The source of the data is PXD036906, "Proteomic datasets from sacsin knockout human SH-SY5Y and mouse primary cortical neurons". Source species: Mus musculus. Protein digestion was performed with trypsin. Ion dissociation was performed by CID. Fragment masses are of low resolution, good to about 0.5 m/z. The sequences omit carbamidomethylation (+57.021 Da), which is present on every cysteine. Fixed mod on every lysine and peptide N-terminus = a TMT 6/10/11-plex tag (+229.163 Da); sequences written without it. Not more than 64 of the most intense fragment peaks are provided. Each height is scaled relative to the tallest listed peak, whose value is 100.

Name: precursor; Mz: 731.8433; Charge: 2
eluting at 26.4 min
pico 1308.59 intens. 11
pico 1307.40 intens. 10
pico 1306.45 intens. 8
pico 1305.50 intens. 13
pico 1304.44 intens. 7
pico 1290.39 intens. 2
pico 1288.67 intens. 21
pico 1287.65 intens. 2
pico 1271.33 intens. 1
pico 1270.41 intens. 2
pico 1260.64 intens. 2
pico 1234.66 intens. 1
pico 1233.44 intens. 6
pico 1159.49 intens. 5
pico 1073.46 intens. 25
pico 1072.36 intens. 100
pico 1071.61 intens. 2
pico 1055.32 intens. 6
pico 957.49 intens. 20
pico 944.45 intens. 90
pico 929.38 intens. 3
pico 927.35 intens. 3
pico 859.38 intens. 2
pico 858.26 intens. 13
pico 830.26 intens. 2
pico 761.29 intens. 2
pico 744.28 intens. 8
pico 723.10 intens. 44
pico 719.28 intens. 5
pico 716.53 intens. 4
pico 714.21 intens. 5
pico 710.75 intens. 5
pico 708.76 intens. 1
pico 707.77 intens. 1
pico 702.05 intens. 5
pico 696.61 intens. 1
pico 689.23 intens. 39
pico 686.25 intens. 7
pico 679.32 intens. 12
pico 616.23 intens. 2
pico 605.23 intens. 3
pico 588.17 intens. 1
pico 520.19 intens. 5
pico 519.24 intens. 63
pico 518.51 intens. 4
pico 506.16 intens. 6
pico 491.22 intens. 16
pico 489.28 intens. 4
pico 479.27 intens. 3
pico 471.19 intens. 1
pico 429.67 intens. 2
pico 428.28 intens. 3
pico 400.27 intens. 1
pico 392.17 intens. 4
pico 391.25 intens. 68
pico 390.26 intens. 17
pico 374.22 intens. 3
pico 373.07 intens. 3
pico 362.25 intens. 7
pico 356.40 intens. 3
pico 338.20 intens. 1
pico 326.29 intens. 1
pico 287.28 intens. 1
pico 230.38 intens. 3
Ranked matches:
- CEPQNVDSER (prob. 0.99)
Mass error: -0.0 ppm
Explained intensity: 71%
Bonds covered: 9 of 9
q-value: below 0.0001
Protein match: BMP/retinoic acid-inducible neural-specific protein 1 (Brinp1, Q920P3)
Protein positions: 461-470
Organism: Mus musculus
Neutral mass: 1461.672 Da
Order taken from the database: none
Peak labels:
1072.36,b7
944.45,y8
391.25,y3
519.24,b2
723.10,p-H2O^2+
1288.67,b9
957.49,b6
390.26,b1
491.22,a2
858.26,b5
744.28,b4
362.25,a1
506.16,y4
719.28,y6
520.19,b2 13C
1159.49,b8
716.53,a4
489.28,y4-NH3
392.17,y3 13C
605.23,y5
373.07,y3-H2O
927.35,y8-NH3
929.38,a6
616.23,b3
859.38,b5 13C